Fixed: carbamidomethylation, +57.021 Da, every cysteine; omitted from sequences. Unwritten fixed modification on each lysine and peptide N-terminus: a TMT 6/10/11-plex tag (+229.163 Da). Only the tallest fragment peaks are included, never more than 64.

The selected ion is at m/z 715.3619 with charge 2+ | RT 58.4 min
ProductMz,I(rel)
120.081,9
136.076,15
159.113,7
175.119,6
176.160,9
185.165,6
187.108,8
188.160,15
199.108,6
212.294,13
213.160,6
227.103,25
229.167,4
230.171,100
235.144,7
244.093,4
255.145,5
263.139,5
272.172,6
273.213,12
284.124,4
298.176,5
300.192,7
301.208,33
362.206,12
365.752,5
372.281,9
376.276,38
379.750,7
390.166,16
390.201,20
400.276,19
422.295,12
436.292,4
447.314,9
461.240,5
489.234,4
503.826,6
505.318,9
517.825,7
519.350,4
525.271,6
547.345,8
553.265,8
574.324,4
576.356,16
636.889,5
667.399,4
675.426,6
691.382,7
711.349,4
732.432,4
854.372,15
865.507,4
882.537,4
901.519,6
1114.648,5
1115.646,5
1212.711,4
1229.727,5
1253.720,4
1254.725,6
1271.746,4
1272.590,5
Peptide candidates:
- CYWDAEK - firm
Modified residues: only the fixed ones | Molecular formula: C59[13C]8H98N12[15N]2O18S | Monoisotopic mass: 1428.7113 Da | Precursor mass error: -1.5 ppm | Matched intensity: 39% | Backbone bonds with an ion: 6 of 6 | Protein match: Aspartate aminotransferase, cytoplasmic (Got1, P05201) | Residues: 160-166 | Taxon: Mus musculus | Precursor neutral mass: 1428.709 Da | Peptide ends: one end was not made by the enzyme | Order not shown by the fragments: none
Assigned peaks: 136.08 immonium Y, 230.17 whole tag, 362.21 a1, 376.28 y1, 390.20 b1, 505.32 y2, 525.27 a2, 553.27 b2, 576.36 y3, 691.38 y4, 711.35 a3, 854.37 b4

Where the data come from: The sample comes from Mus musculus. Recorded for this sample: material: liver. Proteolytic enzyme: trypsin. Note that the instrument was Q Exactive HF.